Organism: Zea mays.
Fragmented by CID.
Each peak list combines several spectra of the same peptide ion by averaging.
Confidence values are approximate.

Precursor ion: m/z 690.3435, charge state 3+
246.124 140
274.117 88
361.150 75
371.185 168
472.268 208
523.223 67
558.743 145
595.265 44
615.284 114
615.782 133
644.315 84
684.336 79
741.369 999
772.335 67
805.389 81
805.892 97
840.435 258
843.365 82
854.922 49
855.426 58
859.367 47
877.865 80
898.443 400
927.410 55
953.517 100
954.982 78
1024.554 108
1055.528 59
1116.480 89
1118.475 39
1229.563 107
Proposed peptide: C(+57.02)LSVFDHWAIVPGDPLDK (prob. 99%)
PTMs: carbamidomethylation on C1
Theoretical neutral mass: 2068.0088 Da
Share of listed intensity explained: 91%
Bond coverage: 11 of 17
Assigned peaks: 246.124 a2 | 274.117 b2 | 361.150 b3 | 371.185 y7++ | 472.268 y4 | 523.223 b8++ | 558.743 b9++ | 595.265 int. PGDPLD | 615.284 b10++ | 615.782 b10++ iso1 | 644.315 y6 | 684.336 prec-H2O+++ | 741.369 y7 | 805.389 y14++ | 805.892 y14++ iso1 | 840.435 y8 | 854.922 y15++ | 855.426 y15++ iso1 | 859.367 b7 | 898.443 y16++ | 953.517 y9 | 954.982 y17++ | 1024.554 y10 | 1116.480 b9 | 1229.563 b10